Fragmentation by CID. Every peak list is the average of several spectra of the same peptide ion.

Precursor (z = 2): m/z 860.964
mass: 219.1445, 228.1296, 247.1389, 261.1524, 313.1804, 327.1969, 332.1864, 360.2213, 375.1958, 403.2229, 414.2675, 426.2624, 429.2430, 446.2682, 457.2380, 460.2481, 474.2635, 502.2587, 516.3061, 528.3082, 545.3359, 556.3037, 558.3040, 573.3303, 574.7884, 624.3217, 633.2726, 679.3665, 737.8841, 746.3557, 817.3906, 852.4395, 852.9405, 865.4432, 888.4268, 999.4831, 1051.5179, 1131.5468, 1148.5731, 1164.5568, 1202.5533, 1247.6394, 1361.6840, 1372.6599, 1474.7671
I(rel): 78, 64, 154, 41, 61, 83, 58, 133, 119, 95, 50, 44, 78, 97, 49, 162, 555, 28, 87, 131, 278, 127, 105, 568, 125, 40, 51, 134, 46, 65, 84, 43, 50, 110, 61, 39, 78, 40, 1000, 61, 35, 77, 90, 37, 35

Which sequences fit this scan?
VFINVPWWYLAANK (confidence 0.99)

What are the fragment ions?
219.14,a2
228.13,IN internal
247.14,b2
261.15,y2
327.20,INV internal
332.19,y3
360.22,b3
375.20,FIN internal
403.22,y4
446.27,a4
457.24,b4-NH3
474.26,b4
516.31,y5
545.34,a5
556.30,b5-NH3
573.33,b5
574.79,y9++
624.32,y10++
633.27,PWWY internal
679.37,y6
737.88,y12++
746.36,PWWYL internal
817.39,PWWYLA internal
852.44,parent-NH3++
852.94,parent-NH3++ isotope
865.44,y7
1051.52,y8
1131.55,y9-NH3
1148.57,y9
1247.64,y10
1361.68,y11
1474.77,y12